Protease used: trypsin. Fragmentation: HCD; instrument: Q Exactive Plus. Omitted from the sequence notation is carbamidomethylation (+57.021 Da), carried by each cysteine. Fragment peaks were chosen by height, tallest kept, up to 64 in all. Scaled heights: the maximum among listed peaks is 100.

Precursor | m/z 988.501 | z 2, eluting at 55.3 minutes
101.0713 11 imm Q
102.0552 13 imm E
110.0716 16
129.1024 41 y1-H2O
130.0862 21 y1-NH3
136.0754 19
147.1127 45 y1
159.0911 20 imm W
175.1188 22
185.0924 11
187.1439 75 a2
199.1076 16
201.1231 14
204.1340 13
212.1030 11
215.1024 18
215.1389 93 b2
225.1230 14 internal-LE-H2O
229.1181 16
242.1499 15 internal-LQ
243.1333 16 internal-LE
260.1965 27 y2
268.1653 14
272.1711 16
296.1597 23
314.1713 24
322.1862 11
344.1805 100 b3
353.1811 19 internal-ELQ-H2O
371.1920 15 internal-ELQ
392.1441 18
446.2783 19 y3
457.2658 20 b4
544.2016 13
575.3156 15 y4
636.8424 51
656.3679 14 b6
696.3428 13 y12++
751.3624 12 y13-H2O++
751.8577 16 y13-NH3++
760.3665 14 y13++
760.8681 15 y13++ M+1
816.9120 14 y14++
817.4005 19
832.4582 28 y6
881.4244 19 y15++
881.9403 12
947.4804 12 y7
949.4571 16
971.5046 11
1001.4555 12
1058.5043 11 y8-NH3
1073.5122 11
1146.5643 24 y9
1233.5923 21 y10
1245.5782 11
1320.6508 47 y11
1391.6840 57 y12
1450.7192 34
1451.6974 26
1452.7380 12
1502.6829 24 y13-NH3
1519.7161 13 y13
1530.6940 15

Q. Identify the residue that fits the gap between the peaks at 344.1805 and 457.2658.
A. The two peaks differ by 113.0853; this matches leucine or isoleucine (L/I), residue mass 113.0841.

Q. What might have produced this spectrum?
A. TLELQASSAQDKEEWIK, probability 99%

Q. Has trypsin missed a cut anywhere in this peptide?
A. The count is 1, after K12.

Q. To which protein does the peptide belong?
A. FYVE, RhoGEF and PH domain-containing protein 4 (FGD4, Q96M96), residues 498 to 514.

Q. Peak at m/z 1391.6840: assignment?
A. Ion: y12. m/z: 1391.6840. Corresponds to the last 12 residues (ASSAQDKEEWIK), charge 1+.